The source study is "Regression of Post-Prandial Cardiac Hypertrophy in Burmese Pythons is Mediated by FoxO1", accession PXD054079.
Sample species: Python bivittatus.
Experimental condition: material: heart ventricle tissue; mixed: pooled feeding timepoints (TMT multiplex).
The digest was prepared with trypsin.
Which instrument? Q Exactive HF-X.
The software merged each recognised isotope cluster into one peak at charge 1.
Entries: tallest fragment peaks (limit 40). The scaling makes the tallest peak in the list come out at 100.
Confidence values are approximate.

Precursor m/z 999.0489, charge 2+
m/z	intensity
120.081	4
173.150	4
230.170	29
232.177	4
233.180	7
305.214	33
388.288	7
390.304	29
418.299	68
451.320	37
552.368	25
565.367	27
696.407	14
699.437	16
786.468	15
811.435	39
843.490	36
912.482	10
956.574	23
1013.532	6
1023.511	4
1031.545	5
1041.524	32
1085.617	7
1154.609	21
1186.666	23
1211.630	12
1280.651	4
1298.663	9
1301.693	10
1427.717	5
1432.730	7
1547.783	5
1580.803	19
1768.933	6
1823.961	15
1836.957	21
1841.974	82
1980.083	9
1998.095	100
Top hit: [TMTpro]-IFMDTELGSFTK[TMTpro] - 0.99
Mods: a TMTpro tag on the N-terminus and a TMTpro tag on K12; Molecular formula: C79[13C]14H147N15[15N]4O26S; Precursor error: -0.2 ppm; Cleavages seen: 11 of 11; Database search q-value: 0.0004; From protein: Protein S100 (S100A11, A0A9F2PNF5); Precursor neutral mass: 1996.083 Da; Residues the ladder does not order: none
Peak labels: y1 451.320, y2 552.368, y3 699.437, y4 786.468, y5 843.490, y6 956.574, y7 1085.617, y8 1186.666, y9 1301.693, y10 1432.730, b1 418.299, b2 565.367, b3 696.407, b4 811.435, b5 912.482, b6 1041.524, b7 1154.609, b8 1211.630, b9 1298.663, b6-H2O 1023.511, b9-H2O 1280.651, b10-H2O 1427.717, a1 390.304, a6 1013.532, imm. F 120.081, cleaved tag 305.214